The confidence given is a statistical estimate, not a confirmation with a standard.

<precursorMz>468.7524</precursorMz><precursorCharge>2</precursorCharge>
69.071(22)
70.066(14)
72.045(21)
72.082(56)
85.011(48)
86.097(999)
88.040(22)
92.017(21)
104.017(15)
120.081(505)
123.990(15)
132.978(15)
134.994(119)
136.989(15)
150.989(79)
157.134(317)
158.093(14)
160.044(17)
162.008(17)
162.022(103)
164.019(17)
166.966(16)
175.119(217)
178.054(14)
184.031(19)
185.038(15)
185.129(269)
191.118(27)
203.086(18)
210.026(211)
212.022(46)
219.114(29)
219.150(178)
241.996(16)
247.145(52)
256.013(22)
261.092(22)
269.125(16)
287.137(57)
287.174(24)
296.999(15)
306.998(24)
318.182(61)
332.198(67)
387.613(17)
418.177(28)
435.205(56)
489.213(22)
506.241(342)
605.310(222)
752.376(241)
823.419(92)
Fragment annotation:
m/z 175.119: y1
m/z 435.205: y3
m/z 506.241: y4
m/z 605.310: y5
m/z 752.376: y6
m/z 823.419: y7
m/z 185.129: b2
m/z 332.198: b3
m/z 158.093: y1-NH3
m/z 287.137: y2-NH3
m/z 418.177: y3-NH3
m/z 489.213: y4-NH3
m/z 157.134: a2
m/z 191.118: internal AF-CO
m/z 203.086: internal AM
m/z 219.114: internal AF
m/z 219.150: internal FV-CO
m/z 247.145: internal FV
m/z 261.092: internal ME
m/z 318.182: internal AFV
m/z 72.082: V immonium
m/z 86.097: L/I immonium
m/z 120.081: F immonium
Rank 1: IAFVAMER
Assignment confidence: firm
Calculated mass: 935.4899 Da | Share of listed intensity explained: 79% | Cleavages seen: 6 of 7 | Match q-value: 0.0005 | Precursor neutral mass: 935.490 Da

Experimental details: Enzyme: trypsin. The instrument in this experiment was Q Exactive HF; ions were fragmented by HCD.